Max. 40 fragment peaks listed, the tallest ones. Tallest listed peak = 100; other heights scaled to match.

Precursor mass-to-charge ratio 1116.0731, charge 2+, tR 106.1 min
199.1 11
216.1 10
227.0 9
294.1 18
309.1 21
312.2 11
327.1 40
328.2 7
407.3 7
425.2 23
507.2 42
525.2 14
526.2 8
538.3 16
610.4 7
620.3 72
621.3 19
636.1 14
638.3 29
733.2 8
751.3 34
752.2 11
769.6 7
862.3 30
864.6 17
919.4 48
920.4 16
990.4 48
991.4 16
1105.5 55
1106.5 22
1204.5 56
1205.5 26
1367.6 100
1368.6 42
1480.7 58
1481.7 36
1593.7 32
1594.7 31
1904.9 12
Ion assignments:
  636.1 y5
  862.3 y7
  919.4 y8
  990.4 y9
  1105.5 y10
  1204.5 y11
  1367.6 y12
  1480.7 y13
  1593.7 y14
  1904.9 y17
  199.1 b2
  327.1 b3
  525.2 b5
  638.3 b6
  751.3 b7
  864.6 b8
  309.1 b3-H2O
  407.3 b4-NH3
  507.2 b5-H2O
  620.3 b6-H2O
  610.4 a6
  752.2 b7 M+1
  920.4 y8 M+1
  991.4 y9 M+1
  1106.5 y10 M+1
  1205.5 y11 M+1
  1368.6 y12 M+1
  1481.7 y13 M+1
  1594.7 y14 M+1
Suggested sequence: (fo)-IGQPTLLLYVDAGPETMTQR
Confidence: 80%

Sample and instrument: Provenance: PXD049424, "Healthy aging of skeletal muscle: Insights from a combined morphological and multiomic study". The origin of the sample is Homo sapiens. Cryosections lysed in SDS buffer with sonication, reduced (TCEP), alkylated (IAA), S-Trap trypsin digestion; nano-LC C18 120 min gradient, DIA acquisition on Orbitrap with iRT standards; MaxQuant library-based LFQ. Conditions of this sample: material: skeletal muscle biopsy; clinical group: healthy (no neuromuscular disorder); extract: whole tissue protein lysate, tryptic digest. Proteins were proteolysed with trypsin. For these measurements the instrument was Orbitrap Fusion Lumos and fragmentation was done by HCD. Low-resolution MS/MS; allow 0.5 m/z on fragment masses.